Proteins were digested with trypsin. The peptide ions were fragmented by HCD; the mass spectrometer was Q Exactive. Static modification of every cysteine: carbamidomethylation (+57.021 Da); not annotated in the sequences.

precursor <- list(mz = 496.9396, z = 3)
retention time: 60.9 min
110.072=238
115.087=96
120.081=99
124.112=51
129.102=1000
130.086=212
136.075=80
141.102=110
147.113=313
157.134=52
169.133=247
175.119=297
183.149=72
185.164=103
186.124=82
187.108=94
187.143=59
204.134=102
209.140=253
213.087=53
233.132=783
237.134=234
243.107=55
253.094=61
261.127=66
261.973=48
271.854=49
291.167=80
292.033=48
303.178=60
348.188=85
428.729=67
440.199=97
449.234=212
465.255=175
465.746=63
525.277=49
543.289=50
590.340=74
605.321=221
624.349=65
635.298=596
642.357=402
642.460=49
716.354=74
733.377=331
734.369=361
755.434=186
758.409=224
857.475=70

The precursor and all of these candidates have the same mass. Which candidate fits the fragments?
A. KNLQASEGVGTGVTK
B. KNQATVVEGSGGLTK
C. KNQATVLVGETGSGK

The answer is KNQATVLVGETGSGK, option C. Per candidate, the matched b and y ions number 3 for A, 3 for B and 10 for C.

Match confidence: 99%
Identified fragments: y1-H2O = 129.102, y1-NH3 = 130.086, y1 = 147.113, y2-H2O = 186.124, y2-NH3 = 187.108, y2 = 204.134, y3 = 291.167, y4 = 348.188, y5 = 449.234, y10-NH3++ = 465.255, b5-H2O = 525.277, b5 = 543.289, b6-H2O = 624.349, y7 = 635.298, b6 = 642.357, y8-H2O = 716.354, y8 = 734.369, b7 = 755.434